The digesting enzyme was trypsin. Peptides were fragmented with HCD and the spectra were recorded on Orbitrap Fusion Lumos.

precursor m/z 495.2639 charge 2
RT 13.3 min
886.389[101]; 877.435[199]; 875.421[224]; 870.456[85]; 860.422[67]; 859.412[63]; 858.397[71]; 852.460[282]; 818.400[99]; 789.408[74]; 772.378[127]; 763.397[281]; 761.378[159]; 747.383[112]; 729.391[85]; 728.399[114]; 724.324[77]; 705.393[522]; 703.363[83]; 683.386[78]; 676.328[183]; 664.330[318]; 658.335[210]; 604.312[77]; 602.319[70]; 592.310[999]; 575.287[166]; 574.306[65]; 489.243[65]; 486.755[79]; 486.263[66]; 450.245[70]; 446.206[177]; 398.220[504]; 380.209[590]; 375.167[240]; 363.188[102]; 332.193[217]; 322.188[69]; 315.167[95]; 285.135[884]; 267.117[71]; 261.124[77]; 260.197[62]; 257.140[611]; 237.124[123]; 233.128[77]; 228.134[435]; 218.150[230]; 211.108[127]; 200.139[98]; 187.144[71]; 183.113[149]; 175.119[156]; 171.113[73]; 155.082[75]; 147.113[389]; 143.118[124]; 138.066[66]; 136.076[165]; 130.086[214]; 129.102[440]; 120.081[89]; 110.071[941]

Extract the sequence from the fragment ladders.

The precursor has m/z 495.2639 and charge 2+, which gives a neutral mass of 988.513 Da.

For the y series, read from the C-terminus and start from water plus a proton (19.018):
y1 147.113: +128.095 = K
y2 218.150: +71.037 = A
y3 332.193: +114.043 = N
y5 592.310: +260.117 = perhaps L/I + M(+15.99), or P + Y (order unknown)
y6 705.393: +113.083 = L/I
y7 852.460: +147.067 = F
Delta (MH+ - last y): 137.06 = H

b series read N-terminus first; origin at a proton (1.007):
b2 285.135: +284.128 = perhaps F + H (order unknown)
b3 398.220: +113.085 = L/I
b5 658.335: +260.115 = perhaps L/I + M(+15.99), or P + Y (order unknown)
b6 772.378: +114.043 = N
Step from the last b ion to MH+ less water: 199.13 = perhaps A + K (order unknown)

That gives HFL<gap 260.115>NAK; these steps do not settle the rest. Mass does not tell L from I, so L stands for either.

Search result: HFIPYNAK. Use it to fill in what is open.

The gap of 260.115 is PY, calculated 260.116.
The peptide's calculated mass is 988.513 Da.

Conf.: 99%
Ions assigned: 147.113: y1; 218.150: y2; 332.193: y3; 592.310: y5; 705.393: y6; 852.460: y7; 285.135: b2; 398.220: b3; 658.335: b5; 772.378: b6; 129.102: y1-H2O; 130.086: y1-NH3; 200.139: y2-H2O; 315.167: y3-NH3; 575.287: y5-NH3; 380.209: b3-H2O; 257.140: a2; 486.263: prec-H2O++; 486.755: prec-NH3++; 233.128: internal-PY-CO; 261.124: internal-PY; 375.167: internal-PYN; 446.206: internal-PYNA; 110.071: imm H; 120.081: imm F; 136.076: imm Y